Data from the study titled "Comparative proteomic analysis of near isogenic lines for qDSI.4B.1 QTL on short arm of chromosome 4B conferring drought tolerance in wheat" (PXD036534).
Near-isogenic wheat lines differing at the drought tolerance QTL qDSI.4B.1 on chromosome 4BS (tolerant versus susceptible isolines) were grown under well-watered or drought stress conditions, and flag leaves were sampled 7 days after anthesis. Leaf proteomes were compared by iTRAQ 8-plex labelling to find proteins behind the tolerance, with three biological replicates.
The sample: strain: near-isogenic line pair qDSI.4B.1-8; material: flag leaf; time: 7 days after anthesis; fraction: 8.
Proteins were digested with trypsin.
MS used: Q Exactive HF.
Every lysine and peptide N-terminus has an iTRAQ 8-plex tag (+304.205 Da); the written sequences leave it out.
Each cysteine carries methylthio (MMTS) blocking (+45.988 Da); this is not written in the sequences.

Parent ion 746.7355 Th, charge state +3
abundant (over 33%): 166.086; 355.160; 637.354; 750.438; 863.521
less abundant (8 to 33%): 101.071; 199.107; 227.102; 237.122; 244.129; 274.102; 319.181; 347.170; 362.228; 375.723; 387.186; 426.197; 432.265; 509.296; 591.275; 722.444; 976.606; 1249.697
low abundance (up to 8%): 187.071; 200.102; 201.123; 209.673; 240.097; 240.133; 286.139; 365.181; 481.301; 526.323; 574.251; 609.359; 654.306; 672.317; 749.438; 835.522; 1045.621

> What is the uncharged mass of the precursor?
2237.185 Da, where the mass equals 3 times (m/z − 1.00728).

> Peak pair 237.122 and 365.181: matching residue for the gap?
Observed difference: 128.059. Matching residue: glutamine (Q). Residue mass: 128.059.

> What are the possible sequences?
GFQLILSGELDGLPEQAF - 99%

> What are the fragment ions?
y1 166.086; y2 237.122; y3 365.181; y5 591.275; b1 362.228; b2 509.296; b3 637.354; b4 750.438; b5 863.521; b6 976.606; b9 1249.697; y3-H2O 347.170; y5-NH3 574.251; b7-H2O 1045.621; a2 481.301; a3 609.359; a4 722.444; a5 835.522; internal GE 187.071; internal PE-CO 199.107; internal QA 200.102; internal LS 201.123; internal PE 227.102; internal SGE 274.102; internal LDG 286.139; internal PEQ 355.160; internal LSGE 387.186; internal PEQA 426.197; imm Q 101.071